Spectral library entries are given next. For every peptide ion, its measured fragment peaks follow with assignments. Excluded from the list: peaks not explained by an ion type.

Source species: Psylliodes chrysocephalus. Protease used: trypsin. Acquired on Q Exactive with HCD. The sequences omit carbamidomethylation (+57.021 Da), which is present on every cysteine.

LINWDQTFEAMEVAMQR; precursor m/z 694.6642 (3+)
<peaks>
• 159.092 [121] <Imm-W>
• 175.091 [111] <int(AM-CO)>
• 175.119 [261] <y1>
• 199.180 [366] <a2>
• 203.085 [102] <int(AM)>
• 227.176 [165] <b2>
• 261.091 [207] <int(ME)>
• 277.118 [152] <int(FE)>
• 286.151 [92] <y2-NH3>
• 301.128 [100] <int(NW)>
• 303.178 [185] <y2>
• 341.219 [163] <b3>
• 434.218 [481] <y3>
• 505.255 [966] <y4>
• 604.324 [938] <y5>
• 715.350 [85] <y6-H2O>
• 733.366 [999] <y6>
• 770.387 [106] <b6>
• 853.423 [170] <b7-H2O>
• 854.408 [134] <b7-NH3>
• 864.406 [432] <y7>
• 871.428 [152] <b7>
• 935.443 [419] <y8>
• 1064.487 [241] <y9>
• 1147.545 [113] <b9>
• 1211.555 [89] <y10>
• 1218.572 [129] <b10>
</peaks>
Assignment confidence: confident

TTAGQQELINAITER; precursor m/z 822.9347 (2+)
<peaks>
• 175.118 [262] <y1>
• 185.093 [421] <b2-H2O>
• 186.087 [148] <int(GQ)>
• 203.102 [192] <b2>
• 256.129 [402] <b3-H2O>
• 257.124 [277] <int(QQ)>
• 405.209 [682] <y3>
• 459.217 [155] <b5>
• 518.295 [248] <y4>
• 584.812 [141] <y10-H2O^2>
• 589.329 [267] <y5>
• 649.341 [133] <y11-NH3^2>
• 703.373 [999] <y6>
• 814.405 [171] <p-NH3^2>
• 816.457 [766] <y7>
• 929.537 [765] <y8>
• 1058.584 [841] <y9>
• 1186.646 [814] <y10>
• 1371.725 [361] <y12>
</peaks>
Assignment confidence: confident